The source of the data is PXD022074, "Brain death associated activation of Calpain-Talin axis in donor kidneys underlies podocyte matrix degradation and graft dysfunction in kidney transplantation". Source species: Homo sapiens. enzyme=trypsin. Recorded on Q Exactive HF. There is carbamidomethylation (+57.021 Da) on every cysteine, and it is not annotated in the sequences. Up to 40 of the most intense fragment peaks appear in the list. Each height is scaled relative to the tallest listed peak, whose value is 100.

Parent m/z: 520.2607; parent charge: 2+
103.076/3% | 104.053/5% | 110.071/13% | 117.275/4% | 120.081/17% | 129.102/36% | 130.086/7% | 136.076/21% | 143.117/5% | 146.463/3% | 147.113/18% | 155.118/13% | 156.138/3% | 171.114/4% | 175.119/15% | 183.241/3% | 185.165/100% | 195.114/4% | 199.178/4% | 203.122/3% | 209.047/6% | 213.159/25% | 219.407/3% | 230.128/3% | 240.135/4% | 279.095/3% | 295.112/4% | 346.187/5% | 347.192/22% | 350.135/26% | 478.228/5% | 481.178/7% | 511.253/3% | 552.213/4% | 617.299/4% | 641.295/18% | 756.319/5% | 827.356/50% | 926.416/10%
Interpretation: LVADYMAEK
Assignment confidence: confident, 99%
Formula: C46H74N10O15S | Monoisotopic mass: 1038.5056 Da | Precursor mass error: +1.2 ppm | Bonds covered: 7 of 8 | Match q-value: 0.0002
What each peak is: 147.11 y1; 347.19 y3; 478.23 y4; 641.30 y5; 756.32 y6; 827.36 y7; 926.42 y8; 213.16 b2; 129.10 y1-H2O; 130.09 y1-NH3; 185.17 a2; 511.25 parent-H2O++; 143.12 int VA-CO; 171.11 int VA; 279.10 int DY; 295.11 int YM; 350.14 int ADY; 104.05 immonium M; 136.08 immonium Y